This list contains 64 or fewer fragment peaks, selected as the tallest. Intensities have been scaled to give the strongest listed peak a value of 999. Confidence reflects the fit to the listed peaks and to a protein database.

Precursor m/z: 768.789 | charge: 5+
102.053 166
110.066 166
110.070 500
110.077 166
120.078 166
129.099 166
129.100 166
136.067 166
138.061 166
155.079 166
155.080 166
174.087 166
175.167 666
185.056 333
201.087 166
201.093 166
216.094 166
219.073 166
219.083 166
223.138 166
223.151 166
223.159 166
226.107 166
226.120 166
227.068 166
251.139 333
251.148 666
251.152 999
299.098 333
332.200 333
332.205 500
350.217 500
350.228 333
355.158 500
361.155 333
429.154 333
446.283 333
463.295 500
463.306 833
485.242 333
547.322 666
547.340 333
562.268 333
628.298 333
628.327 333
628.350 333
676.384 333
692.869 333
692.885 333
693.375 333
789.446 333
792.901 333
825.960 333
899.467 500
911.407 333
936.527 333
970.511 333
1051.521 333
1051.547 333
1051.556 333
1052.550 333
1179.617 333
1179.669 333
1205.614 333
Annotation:
| m/z | ion |
|---|---|
| 446.283 | y4 |
| 547.322 | y5 |
| 789.446 | y7 |
| 936.527 | y8 |
| 1051.547 | y9 |
| 1179.617 | y10 |
| 825.960 | y15++ |
| 899.467 | y16++ |
| 970.511 | y18++ |
| 251.152 | b2 |
| 350.217 | b3 |
| 463.306 | b4 |
| 628.350 | b12++ |
| 692.869 | b13++ |
| 792.901 | b15++ |
| 332.205 | b3-H2O |
| 223.151 | b4-H2O++ |
| 223.159 | a2 |
| 361.155 | int. AAM[Oxidation]A |
| 110.070 | Imm-H |
| 693.375 | b13++ iso1 |
| 1052.550 | y9 iso1 |
Sequences that fit:
1) HLVIPHLGASTEEAEDNSAAM[Oxidation]AAETVKDFLETGTIR (90%)
Modified residues: oxidation on M21
Calculated monoisotopic mass: 3838.8683 Da
Intensity explained: 44%
Bonds covered: 15 of 35
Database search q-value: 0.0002
Neutral mass: 3838.909 Da

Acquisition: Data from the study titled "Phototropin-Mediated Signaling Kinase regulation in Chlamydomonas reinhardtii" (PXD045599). Material from Chlamydomonas reinhardtii was analysed. Protein digestion was performed with trypsin. Instrument of acquisition: TripleTOF 5600.